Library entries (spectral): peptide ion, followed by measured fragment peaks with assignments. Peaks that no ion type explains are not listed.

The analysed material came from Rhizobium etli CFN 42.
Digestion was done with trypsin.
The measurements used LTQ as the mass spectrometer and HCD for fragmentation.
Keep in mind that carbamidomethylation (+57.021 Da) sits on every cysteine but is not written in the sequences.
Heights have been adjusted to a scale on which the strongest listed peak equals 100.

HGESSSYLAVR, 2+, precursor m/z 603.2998
110.0716	68	H immonium
158.0926	5	y1-NH3
167.0930	3	a2
175.1194	49	y1
195.0881	37	b2
286.1035	6	internal ESS-H2O
304.1142	2	internal ESS
306.1198	9	b3-H2O
324.1302	8	b3
594.2936	28	precursor-H2O++
621.3737	3	y5
708.4050	5	y6
795.4348	7	y7
882.4706	29	y8
932.4158	6	b9
1011.5118	32	y9
1031.4889	2	b10
1068.5339	100	y10
Certainty: secure, 99%

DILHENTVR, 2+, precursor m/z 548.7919
110.0717	23	H immonium
158.0932	3	y1-NH3
175.1194	20	y1
201.1239	57	a2
223.1563	3	internal LH-CO
229.1189	37	b2
251.1509	10	internal LH
267.1098	4	internal HE
375.2354	4	y3
378.1944	100	y6++
380.1940	3	internal LHE
426.2241	3	y7-NH3++
434.7365	62	y7++
451.2667	6	a4
479.2619	8	b4
489.2794	21	y4
491.2790	11	y8++
539.7874	5	precursor-H2O++
540.2798	12	precursor-NH3++
600.3126	3	y5-H2O
608.3053	5	b5
618.3220	67	y5
738.3589	4	y6-NH3
755.3813	85	y6
868.4658	42	y7
Certainty: secure, 99%